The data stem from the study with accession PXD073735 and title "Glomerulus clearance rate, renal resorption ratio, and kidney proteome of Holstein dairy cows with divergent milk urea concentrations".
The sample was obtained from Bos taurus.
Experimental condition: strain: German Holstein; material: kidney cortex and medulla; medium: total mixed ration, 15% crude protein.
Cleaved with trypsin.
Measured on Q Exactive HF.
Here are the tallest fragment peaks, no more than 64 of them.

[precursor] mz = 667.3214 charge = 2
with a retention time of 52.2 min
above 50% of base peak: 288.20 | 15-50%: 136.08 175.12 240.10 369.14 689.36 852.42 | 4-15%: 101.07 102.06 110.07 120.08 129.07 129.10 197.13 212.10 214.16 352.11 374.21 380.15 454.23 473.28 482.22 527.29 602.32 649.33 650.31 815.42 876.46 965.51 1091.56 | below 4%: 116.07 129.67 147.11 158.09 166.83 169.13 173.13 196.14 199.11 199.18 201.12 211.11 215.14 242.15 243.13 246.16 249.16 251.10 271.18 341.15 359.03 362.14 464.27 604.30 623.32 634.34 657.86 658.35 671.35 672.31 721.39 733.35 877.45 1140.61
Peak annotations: [(175.12, "y1 +R"), (246.16, "y2 +A"), (374.21, "y3 +Q"), (473.28, "y4 +V"), (602.32, "y5 +E"), (689.36, "y6 +S"), (852.42, "y7 +Y"), (965.51, "y8 +L"), (240.10, "b2 +(pyro)-QQ"), (369.14, "b3 +E"), (482.22, "b4 +L"), (158.09, "y1-NH3"), (671.35, "y6-H2O"), (352.11, "b3-NH3"), (212.10, "a2"), (341.15, "a3"), (454.23, "a4"), (215.14, "internal-EL-CO"), (243.13, "internal-EL"), (251.10, "internal-YS"), (362.14, "internal-YSE-H2O"), (380.15, "internal-YSE"), (101.07, "imm Q"), (102.06, "imm E"), (136.08, "imm Y")]
Sequence: (pyro)-QQELYSEVQAR, probability 99%
Monoisotopic mass: 1332.6310 Da
Precursor error: -2.1 ppm
Explained intensity: 53%
Cleavages seen: 9 of 10
From protein: Plectin (PLEC, A0A3Q1MRS3)
Protein's organism: Bos taurus